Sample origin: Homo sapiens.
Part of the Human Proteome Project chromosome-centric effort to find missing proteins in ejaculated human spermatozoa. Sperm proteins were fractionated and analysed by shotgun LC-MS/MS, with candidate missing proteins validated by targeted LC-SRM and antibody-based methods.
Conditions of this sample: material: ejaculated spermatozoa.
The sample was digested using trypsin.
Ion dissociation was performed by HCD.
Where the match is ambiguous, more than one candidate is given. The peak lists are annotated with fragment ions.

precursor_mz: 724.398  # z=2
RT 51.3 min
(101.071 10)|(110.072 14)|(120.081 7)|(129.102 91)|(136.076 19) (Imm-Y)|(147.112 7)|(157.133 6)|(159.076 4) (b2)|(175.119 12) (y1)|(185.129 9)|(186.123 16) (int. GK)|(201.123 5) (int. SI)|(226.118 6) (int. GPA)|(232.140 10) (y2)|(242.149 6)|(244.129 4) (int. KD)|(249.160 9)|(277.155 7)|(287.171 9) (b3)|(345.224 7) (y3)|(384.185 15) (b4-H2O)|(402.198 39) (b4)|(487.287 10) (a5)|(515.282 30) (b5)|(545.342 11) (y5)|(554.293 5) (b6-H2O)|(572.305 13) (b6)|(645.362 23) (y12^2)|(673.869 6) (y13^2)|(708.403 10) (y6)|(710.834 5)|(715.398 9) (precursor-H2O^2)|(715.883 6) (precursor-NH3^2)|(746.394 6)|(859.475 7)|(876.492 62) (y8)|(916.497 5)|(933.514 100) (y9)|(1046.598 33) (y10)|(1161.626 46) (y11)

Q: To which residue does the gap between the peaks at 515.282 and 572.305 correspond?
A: The peaks are 57.023 apart, matching glycine (G) with residue mass 57.021.

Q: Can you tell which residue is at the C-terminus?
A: Arginine, R.

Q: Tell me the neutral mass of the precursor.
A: 1446.781 Da; that is (m/z − 1.00728) times 2.

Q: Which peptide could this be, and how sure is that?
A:
1. TGKDLGPAYSILGR (confidence 0.99)

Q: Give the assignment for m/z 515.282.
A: The peak at m/z 515.282 belongs to b5, i.e. the first 5 residues (TGKDL), charge 1+.

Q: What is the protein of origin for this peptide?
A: Ciliary microtubule associated protein 1A (CIMAP1A, Q96PU9), residues 79 to 92.

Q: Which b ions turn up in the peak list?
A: b2, b3, b4, b5 and b6.